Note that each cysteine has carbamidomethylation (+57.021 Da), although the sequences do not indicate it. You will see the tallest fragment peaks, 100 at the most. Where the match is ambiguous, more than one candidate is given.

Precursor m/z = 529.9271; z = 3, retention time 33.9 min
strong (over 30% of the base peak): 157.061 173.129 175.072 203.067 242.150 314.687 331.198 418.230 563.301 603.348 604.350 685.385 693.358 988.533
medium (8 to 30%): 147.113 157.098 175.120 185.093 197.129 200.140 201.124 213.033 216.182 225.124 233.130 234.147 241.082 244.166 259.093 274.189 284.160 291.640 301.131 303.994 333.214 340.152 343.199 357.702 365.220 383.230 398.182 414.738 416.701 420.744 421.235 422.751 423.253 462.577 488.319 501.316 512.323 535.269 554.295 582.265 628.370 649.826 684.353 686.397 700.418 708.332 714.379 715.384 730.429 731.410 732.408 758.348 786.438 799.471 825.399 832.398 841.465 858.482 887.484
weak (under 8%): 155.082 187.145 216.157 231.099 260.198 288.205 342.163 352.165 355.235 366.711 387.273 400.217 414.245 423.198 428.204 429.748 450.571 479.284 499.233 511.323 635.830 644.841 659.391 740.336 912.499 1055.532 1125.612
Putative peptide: SDPYHTTTGPLSPSK - almost certain, 99%
Calculated monoisotopic mass: 1586.7577 Da
Error: +1.1 ppm
Share of listed intensity explained: 33%
Backbone bonds with an ion: 11 of 14
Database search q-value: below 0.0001
Protein: Gap junction alpha-1 protein (GJA1, P18246)
Protein's organism: Bos taurus
Residues whose order the peaks leave open: S1-D2, P3-Y4, P10-L11
Annotation: {"b2": 203.067, "y3": 331.198, "y13^2+": 693.358, "a2": 175.072, "y7": 685.385, "y11^2+": 563.301, "y6^2+": 314.687, "y10": 988.533, "y4": 418.230, "y11-H2O^2+": 554.295, "y1": 147.113, "y6": 628.370, "y8": 786.438, "internal PYH": 398.182, "y13-H2O^2+": 684.353, "y9": 887.484, "y13^3+": 462.577, "y7^2+": 343.199, "y3-H2O^2+": 157.098, "y2": 234.147, "y12-H2O^2+": 635.830, "y4-H2O": 400.217, "internal PYHT": 499.233}

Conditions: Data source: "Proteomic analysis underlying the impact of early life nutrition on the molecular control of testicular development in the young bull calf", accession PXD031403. Source organism: Bos taurus. Holstein bull calves were fed a high or moderate plane of nutrition for the first 12 weeks of life. Testes parenchyma proteomes were compared to see how early life nutrition affects testicular development. Recorded for this sample: material: testes parenchyma. Digestion enzyme: trypsin. The peptide ions were fragmented by HCD; the mass spectrometer was Q Exactive.